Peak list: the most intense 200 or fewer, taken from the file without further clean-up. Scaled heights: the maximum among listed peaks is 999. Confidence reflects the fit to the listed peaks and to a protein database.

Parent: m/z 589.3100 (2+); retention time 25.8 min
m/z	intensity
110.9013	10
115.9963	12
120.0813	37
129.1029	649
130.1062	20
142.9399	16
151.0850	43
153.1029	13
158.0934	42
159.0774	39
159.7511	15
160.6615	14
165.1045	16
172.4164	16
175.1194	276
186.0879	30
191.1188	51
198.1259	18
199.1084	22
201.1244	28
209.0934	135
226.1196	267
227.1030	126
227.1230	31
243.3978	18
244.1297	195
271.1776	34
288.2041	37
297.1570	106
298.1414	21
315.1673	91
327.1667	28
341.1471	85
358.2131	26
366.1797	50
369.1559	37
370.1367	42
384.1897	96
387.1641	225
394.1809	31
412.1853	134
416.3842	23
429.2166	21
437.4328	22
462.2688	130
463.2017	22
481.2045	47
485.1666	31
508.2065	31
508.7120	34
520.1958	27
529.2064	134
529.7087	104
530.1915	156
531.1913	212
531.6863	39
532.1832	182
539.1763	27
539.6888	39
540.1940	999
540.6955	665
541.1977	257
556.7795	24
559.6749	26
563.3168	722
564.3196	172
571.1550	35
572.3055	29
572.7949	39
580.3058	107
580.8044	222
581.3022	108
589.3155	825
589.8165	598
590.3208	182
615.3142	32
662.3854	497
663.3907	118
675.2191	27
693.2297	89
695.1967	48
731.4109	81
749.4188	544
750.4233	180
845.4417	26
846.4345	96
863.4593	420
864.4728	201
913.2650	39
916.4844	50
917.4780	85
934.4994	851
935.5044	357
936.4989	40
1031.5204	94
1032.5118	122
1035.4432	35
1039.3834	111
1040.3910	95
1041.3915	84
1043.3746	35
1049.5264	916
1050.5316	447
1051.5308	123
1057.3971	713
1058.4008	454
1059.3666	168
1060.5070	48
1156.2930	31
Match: KDANSVTSSLR
Conf.: probable
Modifications: none
Elemental formula: C47H84N16O19
Monoisotopic mass: 1176.6099 Da
Matched intensity: 56%
Source protein: eIF5-mimic protein 1 (BZW2, Q9Y6E2)
Residues: 198-208
Organism: Homo sapiens
Residues whose order the peaks leave open: none
Interpreted peaks: y1-NH3 158.09, y1 175.12, int. AN 186.09, int. VT 201.12, b2-H2O 226.12, b2-NH3 227.10, b2-H2O M+1 227.12, b2 244.13, y2-NH3 271.18, y2 288.20, b3-H2O 297.16, b3-NH3 298.14, b3 315.17, y3-NH3 358.21, b4-NH3 412.19, y4 462.27, y5 563.32, y5 M+1 564.32, prec-H2O(2+) 580.31, prec-NH3(2+) 580.80, prec-NH3(2+) M+1 581.30, prec(2+) 589.32, prec(2+) M+1 589.82, prec(2+) M+2 590.32, b6 615.31, y6 662.39, y6 M+1 663.39, y7-H2O 731.41, y7 749.42, y7 M+1 750.42, y8-NH3 846.43, y8 863.46, y9-H2O 916.48, y9-NH3 917.48, y9 934.50, y9 M+1 935.50, y10-H2O 1031.52, y10 1049.53, y10 M+1 1050.53, y10 M+2 1051.53

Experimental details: Sample source (organism): Homo sapiens. Fragmentation by HCD.